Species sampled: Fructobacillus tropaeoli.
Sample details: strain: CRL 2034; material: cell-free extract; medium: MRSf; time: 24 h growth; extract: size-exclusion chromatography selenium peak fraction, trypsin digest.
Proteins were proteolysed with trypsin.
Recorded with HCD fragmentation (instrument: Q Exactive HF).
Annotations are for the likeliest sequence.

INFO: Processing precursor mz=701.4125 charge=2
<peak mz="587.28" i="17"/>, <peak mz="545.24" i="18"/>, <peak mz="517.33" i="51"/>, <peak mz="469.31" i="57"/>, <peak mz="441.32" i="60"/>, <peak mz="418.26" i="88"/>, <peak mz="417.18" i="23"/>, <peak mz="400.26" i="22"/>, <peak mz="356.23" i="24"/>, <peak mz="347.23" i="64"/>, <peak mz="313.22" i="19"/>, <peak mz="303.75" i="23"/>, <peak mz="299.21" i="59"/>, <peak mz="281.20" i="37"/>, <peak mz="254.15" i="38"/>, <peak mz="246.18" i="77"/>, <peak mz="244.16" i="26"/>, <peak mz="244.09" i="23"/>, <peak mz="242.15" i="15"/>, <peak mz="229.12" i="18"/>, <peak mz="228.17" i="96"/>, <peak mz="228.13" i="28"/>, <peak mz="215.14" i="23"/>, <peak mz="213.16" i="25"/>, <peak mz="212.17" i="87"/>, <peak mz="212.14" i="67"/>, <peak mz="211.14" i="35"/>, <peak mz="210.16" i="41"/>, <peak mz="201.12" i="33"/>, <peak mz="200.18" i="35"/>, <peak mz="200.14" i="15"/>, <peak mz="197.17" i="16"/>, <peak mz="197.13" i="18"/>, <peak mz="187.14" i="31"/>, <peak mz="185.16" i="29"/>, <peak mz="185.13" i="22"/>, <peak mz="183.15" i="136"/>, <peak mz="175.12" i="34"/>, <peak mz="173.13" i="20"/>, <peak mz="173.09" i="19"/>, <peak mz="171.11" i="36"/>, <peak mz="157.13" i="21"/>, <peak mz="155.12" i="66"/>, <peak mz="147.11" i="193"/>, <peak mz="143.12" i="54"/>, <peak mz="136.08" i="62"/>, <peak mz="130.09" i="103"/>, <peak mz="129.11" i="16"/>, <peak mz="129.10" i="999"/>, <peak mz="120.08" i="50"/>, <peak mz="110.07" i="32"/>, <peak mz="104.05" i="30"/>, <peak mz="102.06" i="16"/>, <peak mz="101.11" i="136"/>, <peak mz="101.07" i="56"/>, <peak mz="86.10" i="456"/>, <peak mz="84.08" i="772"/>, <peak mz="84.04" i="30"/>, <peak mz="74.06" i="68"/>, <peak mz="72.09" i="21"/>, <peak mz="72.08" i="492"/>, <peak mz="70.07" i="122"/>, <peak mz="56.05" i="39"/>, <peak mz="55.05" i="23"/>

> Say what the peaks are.
147.11 y1; 246.18 y2; 347.23 y3; 418.26 y4; 517.33 y5; 228.17 b2; 299.21 b3; 356.23 b4; 469.31 b5; 129.10 y1-H2O; 130.09 y1-NH3; 400.26 y4-H2O; 210.16 b2-H2O; 211.14 b2-NH3; 281.20 b3-H2O; 101.11 a1; 200.18 a2; 441.32 a5; 228.13 int. VAG; 242.15 int. AGI; 417.18 int. IGDM; 72.08 imm. V; 74.06 imm. T; 84.08 imm. K-NH3; 86.10 imm. L/I; 104.05 imm. M

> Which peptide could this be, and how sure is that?
KVAGIGDMIVATVK
Confidence: high, 99%
Close rivals: none in contention

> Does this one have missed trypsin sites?
1 skipped, after K1.